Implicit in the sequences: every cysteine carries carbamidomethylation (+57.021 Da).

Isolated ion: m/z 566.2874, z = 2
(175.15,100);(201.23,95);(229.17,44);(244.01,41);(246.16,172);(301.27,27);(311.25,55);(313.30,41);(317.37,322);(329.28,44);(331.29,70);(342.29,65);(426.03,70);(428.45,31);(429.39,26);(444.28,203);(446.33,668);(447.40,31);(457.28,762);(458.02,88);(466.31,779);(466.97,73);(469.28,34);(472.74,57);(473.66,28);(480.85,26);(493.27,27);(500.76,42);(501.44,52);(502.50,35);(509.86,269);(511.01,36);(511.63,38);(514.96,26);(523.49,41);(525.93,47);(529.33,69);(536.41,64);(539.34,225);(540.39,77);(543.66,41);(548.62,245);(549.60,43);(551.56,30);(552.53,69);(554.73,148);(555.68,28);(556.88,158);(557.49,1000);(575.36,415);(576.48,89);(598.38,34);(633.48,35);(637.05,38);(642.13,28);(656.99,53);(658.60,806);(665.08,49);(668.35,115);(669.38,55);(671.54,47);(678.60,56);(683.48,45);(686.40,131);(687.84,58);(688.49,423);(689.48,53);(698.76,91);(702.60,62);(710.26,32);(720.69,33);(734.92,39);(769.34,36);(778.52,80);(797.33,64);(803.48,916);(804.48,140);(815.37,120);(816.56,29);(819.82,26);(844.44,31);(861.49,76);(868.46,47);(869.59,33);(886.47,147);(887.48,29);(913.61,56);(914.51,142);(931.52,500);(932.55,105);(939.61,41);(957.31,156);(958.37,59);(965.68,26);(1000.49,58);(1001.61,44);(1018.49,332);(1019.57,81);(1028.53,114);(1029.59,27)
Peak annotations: 175.15 is y1, 246.16 is y2, 317.37 is y3, 446.33 is y4, 575.36 is y5, 688.49 is y6, 803.48 is y7, 931.52 is y8, 466.31 is y8++, 1018.49 is y9, 509.86 is y9++, 201.23 is b2, 329.28 is b3, 444.28 is b4, 686.40 is b6, 815.37 is b7, 886.47 is b8, 957.31 is b9, 229.17 is y2-NH3, 914.51 is y8-NH3, 1000.49 is y9-H2O, 311.25 is b3-H2O, 539.34 is b5-H2O, 668.35 is b6-H2O, 868.46 is b8-H2O, 939.61 is b9-H2O, 301.27 is a3, 557.49 is prec-H2O++, 447.40 is y4 iso1, 576.48 is y5 iso1, 689.48 is y6 iso1, 804.48 is y7 iso1, 816.56 is b7 iso1, 887.48 is b8 iso1, 932.55 is y8 iso1, 958.37 is b9 iso1, 1019.57 is y9 iso1
Leading candidate: ISQDLEEAAR
Confidence: confident
Chemical formula: C46H78N14O19; Theoretical neutral mass: 1130.5568 Da; Share of listed intensity explained: 62%; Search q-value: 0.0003; Taxon: Rhizobium leguminosarum; Measured neutral mass: 1130.560 Da; Order not fixed by the main ion series: none

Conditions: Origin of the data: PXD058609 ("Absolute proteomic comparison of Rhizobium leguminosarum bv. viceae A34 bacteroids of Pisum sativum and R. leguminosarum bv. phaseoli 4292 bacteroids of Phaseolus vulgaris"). For digestion, trypsin was used. The spectra come from LTQ Orbitrap, and fragmentation was by CID. Fragment tolerance: 0.5 m/z.